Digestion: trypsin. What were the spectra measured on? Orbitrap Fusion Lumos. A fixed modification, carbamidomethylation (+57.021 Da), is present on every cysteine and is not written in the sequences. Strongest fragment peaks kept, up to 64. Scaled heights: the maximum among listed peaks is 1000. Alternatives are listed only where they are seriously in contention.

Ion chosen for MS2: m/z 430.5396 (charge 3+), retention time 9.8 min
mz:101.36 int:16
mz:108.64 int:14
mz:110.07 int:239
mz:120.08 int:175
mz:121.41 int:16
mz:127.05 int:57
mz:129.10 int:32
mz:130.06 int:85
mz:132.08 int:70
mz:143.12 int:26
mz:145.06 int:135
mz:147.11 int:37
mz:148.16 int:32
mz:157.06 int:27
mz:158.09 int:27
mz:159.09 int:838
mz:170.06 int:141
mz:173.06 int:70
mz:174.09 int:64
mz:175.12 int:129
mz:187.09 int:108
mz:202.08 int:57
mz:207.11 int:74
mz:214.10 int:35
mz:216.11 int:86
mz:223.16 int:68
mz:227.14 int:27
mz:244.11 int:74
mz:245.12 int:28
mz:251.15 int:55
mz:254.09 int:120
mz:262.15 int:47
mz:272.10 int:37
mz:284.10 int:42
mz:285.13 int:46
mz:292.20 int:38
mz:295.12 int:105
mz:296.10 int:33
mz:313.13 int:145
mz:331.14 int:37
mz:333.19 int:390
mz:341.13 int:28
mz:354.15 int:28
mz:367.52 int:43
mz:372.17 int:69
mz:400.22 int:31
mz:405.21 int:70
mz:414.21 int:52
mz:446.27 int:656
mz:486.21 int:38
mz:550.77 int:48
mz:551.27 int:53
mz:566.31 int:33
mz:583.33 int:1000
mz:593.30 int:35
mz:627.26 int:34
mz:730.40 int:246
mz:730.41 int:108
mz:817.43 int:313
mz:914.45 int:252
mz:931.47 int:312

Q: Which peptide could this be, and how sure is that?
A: DGWNSFHIASR
Posterior probability: 99%

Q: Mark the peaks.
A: 175.12 = y1 +R, 262.15 = y2 +S, 333.19 = y3 +A, 446.27 = y4 +I, 583.33 = y5 +H, 730.40 = y6 +F, 817.43 = y7 +S, 931.47 = y8 +N, 173.06 = b2 +DG, 158.09 = y1-NH3, 566.31 = y5-NH3, 400.22 = y7-H2O 2+, 914.45 = y8-NH3, 341.13 = b3-H2O, 145.06 = a2, 331.14 = a3, 174.09 = int(NS-CO), 202.08 = int(NS), 216.11 = int(GW-CO), 223.16 = int(HI-CO), 244.11 = int(GW), 251.15 = int(HI), 285.13 = int(FH), 372.17 = int(SFH), 486.21 = int(NSFH), 110.07 = H immonium, 120.08 = F immonium, 159.09 = W immonium